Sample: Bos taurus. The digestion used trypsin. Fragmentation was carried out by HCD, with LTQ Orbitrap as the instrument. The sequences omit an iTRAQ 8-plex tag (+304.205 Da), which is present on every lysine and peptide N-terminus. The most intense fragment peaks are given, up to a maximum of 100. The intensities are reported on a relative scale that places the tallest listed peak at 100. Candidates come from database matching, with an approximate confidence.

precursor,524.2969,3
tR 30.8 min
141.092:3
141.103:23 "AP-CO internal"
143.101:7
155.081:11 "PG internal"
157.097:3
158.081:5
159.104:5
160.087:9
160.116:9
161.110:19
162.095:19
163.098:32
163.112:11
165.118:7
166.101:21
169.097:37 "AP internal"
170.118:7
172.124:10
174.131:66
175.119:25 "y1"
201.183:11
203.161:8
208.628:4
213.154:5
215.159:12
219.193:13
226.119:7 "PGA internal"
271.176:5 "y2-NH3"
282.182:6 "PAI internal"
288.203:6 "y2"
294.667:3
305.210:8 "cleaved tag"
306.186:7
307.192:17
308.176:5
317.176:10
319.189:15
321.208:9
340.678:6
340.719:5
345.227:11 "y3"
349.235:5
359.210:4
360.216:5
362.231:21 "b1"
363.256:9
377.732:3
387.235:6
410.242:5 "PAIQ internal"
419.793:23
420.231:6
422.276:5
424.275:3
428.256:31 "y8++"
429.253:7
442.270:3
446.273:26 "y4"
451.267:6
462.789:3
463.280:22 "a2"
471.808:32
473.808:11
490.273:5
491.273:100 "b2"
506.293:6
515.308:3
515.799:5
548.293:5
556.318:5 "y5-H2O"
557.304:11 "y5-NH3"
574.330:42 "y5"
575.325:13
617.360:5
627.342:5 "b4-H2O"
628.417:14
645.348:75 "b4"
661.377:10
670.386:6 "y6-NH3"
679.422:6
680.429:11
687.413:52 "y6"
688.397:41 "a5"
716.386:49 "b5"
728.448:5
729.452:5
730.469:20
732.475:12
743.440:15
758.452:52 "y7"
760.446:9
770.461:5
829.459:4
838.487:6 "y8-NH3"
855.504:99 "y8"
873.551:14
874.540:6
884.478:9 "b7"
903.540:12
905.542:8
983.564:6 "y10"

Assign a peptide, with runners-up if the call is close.
1. GEPGAPAIQTGIR (confident, 99%)